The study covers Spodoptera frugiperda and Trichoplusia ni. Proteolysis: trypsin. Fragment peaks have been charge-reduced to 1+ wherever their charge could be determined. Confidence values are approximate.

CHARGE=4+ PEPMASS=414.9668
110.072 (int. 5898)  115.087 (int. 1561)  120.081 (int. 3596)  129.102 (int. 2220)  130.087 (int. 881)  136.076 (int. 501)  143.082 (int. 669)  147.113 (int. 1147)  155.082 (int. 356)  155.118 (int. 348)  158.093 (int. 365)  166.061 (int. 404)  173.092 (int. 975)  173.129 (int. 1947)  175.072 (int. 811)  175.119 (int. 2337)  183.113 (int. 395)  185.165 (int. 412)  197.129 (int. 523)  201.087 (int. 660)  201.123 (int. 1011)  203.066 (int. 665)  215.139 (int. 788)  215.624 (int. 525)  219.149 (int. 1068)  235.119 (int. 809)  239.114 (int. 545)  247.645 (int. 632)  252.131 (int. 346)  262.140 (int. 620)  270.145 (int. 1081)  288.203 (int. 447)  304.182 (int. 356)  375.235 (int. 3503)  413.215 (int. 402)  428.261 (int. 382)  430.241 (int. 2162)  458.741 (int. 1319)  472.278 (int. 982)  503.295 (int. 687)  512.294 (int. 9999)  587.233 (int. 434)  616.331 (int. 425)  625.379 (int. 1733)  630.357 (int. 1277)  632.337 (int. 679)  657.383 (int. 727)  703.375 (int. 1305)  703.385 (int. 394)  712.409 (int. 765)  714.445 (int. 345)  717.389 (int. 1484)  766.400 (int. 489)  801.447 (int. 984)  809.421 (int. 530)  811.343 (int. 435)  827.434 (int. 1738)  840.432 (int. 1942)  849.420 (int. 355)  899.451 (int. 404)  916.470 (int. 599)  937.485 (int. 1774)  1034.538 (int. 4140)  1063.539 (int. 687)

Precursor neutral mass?
M = (m/z − 1.00728) × 4 = 1655.838 Da.

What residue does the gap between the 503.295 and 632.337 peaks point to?
The residue matching the gap of 129.042 is glutamate (E), residue mass 129.043.

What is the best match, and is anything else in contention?
AAELTHPPHAETLNR
Probability: 99%

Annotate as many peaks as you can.
  110.072 H immonium
  115.087 a2
  143.082 b2
  158.093 y1-NH3
  175.119 y1
  503.295 y4
  632.337 y5
  703.375 y6
  840.432 y7
  937.485 y8
  1034.538 y9

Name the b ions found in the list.
b2.

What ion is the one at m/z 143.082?
m/z 143.082 is identified as b2, representing the first 2 residues (AA), charge 1+.

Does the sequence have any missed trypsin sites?
No.